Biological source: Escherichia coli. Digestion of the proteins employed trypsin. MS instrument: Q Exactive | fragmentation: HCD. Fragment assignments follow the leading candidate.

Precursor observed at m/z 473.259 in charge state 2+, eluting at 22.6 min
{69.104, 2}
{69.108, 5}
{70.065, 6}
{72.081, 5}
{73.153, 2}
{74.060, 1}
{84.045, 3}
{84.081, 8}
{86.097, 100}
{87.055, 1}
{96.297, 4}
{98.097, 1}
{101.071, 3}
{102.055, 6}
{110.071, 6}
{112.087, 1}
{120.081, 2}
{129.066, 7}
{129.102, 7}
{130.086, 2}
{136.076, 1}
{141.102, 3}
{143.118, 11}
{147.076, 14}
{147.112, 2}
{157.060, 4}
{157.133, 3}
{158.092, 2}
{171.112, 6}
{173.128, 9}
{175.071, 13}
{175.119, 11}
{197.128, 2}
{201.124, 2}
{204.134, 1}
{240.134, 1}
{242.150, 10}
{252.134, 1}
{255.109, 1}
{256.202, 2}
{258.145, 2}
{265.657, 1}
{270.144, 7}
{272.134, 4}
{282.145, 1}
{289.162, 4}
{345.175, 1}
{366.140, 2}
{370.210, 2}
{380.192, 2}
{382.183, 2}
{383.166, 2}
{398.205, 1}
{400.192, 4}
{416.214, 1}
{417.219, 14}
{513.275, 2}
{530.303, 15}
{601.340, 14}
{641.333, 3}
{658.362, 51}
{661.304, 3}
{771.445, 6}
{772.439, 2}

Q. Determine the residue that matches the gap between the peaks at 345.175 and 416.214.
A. Observed 71.039, residue mass 71.037, matched to alanine (A).

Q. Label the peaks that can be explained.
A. immonium L/I (86.097), y6 (658.362), y4 (530.303), y3 (417.219), a2 (147.076), y5 (601.340), b2 (175.071), y1 (175.119), internal LG-CO (143.118), internal IQ (242.150), internal SL-CO (173.128), internal GA (129.066), b3-H2O (270.144), internal LG (171.112), y7 (771.445), y3-NH3 (400.192), y2-NH3 (272.134), b2-H2O (157.060), y2 (289.162), immonium Q (101.071), y6-NH3 (641.333), immonium Q-NH3 (84.045), y1-NH3 (158.092), internal SL (201.124), internal SLG (258.145), y4-NH3 (513.275), internal GAIQ (370.210), b5-H2O (398.205), immonium N (87.055), b4 (345.175), immonium R-NH3 (112.087), y4++ (265.657), internal SLG-H2O (240.134), b5 (416.214)

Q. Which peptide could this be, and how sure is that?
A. SSLGAIQNR
Match probability: 99%
Competing matches: none close

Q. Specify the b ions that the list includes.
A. b2, b4 and b5.

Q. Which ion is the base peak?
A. For m/z 86.097, the assignment is immonium L/I: the immonium ion of leucine or isoleucine.